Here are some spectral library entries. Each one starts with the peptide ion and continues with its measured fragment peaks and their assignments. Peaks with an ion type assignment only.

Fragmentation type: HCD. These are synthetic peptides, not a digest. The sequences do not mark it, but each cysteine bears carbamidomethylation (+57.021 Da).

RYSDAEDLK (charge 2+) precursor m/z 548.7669
129.102;129 (y1-18), 130.086;59 (y1-17), 147.113;211 (y1), 242.186;55 (y2-18), 245.077;12 (internal ED), 260.197;699 (y2), 361.659;13 (b6^2), 375.224;59 (y3), 419.169;24 (b7^2), 522.230;164 (b4),
539.765;88 (parent-18^2), 540.257;135 (parent-17^2), 575.304;123 (y5), 593.271;34 (b5), 722.309;89 (b6), 820.315;35 (b7-17), 837.337;999 (b7), 922.424;12 (a8), 940.419;15 (y8), 950.421;226 (b8)
Probability: 0.99